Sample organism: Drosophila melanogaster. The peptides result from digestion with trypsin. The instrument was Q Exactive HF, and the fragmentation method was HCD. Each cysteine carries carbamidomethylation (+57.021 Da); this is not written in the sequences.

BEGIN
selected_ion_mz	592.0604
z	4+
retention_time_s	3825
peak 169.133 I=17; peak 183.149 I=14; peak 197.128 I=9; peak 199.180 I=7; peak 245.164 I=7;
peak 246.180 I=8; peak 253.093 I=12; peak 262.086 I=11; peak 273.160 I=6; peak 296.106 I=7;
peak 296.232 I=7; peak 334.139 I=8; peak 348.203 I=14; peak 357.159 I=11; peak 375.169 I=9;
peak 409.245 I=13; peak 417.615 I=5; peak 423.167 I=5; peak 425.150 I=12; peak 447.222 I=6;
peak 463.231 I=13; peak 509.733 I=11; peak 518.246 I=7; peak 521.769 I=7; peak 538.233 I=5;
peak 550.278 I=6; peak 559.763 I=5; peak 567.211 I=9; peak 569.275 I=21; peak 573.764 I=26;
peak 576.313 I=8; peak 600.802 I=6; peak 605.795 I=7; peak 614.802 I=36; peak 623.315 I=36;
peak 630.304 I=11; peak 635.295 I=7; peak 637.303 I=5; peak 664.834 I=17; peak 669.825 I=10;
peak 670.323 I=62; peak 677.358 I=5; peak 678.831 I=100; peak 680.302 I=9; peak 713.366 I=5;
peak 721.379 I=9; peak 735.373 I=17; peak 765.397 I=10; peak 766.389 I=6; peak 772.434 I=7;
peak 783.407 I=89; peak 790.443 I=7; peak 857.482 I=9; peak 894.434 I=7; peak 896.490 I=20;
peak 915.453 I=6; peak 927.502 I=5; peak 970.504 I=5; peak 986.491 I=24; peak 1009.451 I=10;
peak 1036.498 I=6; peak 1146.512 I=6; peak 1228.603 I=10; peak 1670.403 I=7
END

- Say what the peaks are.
  678.83 (b12^2); 783.41 (y6); 670.32 (y5); 614.80 (b11^2); 569.28 (y4); 896.49 (y7); 735.37 (b13^2); 183.15 (a2); 348.20 (b3); 409.25 (y3); 463.23 (b4); 425.15 (int TCY); 253.09 (int HD); 262.09 (int TC); 357.16 (int LTC-18); 1228.60 (b11); 669.83 (b12-18^2); 765.40 (y6-18); 375.17 (int LTC); 246.18 (y2); 576.31 (b5); 521.77 (b9^2); 772.43 (b7-18); 605.80 (b11-18^2); 790.44 (b7); 550.28 (b10^2); 927.50 (b8); 538.23 (int LTCY); 677.36 (b6); 423.17 (int CYV)

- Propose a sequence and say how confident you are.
  PLHDLTIHDGEQLILTCYVK
Est. probability: 99%

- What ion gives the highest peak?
  The annotation at m/z 678.831 is b12^2, which stands for the first 12 residues (PLHDLTIHDGEQ), charge 2+.

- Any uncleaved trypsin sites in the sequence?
  The peptide contains none.